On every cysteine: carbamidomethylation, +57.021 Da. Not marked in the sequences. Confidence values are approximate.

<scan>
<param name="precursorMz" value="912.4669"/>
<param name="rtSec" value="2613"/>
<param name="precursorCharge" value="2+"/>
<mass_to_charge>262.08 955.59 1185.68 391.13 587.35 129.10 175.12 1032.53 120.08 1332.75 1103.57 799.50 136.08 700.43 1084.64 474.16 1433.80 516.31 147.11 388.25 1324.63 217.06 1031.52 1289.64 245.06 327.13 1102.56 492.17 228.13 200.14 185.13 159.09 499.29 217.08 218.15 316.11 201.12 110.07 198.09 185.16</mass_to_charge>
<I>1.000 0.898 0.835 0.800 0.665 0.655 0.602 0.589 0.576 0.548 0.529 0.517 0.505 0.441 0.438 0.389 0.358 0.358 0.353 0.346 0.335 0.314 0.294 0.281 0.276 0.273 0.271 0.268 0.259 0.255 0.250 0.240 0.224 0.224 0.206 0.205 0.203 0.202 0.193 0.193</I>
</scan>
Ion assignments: 147.11 y1+ +K, 218.15 y2+ +A, 388.25 y4+ +GL, 516.31 y5+ +Q, 587.35 y6+ +A, 700.43 y7+ +L, 799.50 y8+ +V, 955.59 y10+ +GV, 1084.64 y11+ +E, 1185.68 y12+ +T, 129.10 y1-H2O+, 200.14 y2-H2O+, 201.12 y2-NH3+, 499.29 y5-NH3+, 136.08 Y immonium
Ranking:
1. MNETYTEGVVLAQGLAK 99%
Elemental formula: C79H130N20O27S; Monoisotopic mass: 1822.9135 Da; Error: +3.1 ppm; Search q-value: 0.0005; Order not shown by the fragments: M1-Y5, G8-V9, G14-L15

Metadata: Experimental condition: organism: Homo sapiens; material: ancient dental calculus; protein fraction: insoluble (GuHCl). The protease used was trypsin.